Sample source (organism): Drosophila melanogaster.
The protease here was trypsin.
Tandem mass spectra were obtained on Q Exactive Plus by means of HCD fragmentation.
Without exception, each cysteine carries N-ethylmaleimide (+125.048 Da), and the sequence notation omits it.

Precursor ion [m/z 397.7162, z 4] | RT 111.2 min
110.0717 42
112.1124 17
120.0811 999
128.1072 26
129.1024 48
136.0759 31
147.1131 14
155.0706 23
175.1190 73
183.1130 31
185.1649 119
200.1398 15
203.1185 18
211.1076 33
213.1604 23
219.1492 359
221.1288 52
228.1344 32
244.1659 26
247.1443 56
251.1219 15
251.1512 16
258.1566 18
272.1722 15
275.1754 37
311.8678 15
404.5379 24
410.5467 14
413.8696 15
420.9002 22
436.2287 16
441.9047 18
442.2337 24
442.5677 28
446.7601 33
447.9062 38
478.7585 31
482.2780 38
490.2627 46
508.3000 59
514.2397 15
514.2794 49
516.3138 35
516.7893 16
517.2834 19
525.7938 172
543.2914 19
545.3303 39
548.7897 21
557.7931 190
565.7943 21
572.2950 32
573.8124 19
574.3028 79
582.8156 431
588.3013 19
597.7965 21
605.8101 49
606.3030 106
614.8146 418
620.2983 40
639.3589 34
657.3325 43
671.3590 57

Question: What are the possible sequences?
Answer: FVINSALRDHLM[+15.9949]R (confidence 99%)

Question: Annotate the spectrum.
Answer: 110.0717 H immonium, 120.0811 F immonium, 175.1190 y1, 185.1649 int VI-28, 200.1398 int IN-28, 213.1604 int VI, 219.1492 a2, 228.1344 int IN, 247.1443 b2, 251.1512 int HL, 258.1566 y2-64, 446.7601 y7-64^2+, 447.9062 y11^3+, 478.7585 y7^2+, 482.2780 y8-64^2+, 508.3000 y4-64, 514.2794 y8^2+, 525.7938 y9-64^2+, 543.2914 b5-18, 548.7897 y9-18^2+, 557.7931 y9^2+, 572.2950 y4, 582.8156 y10-64^2+, 605.8101 y10-18^2+, 606.3030 y10-17^2+, 614.8146 y10^2+, 639.3589 y11-64^2+, 671.3590 y11^2+

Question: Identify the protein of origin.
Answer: D19A protein (D19A, O18401), residues 413 to 425.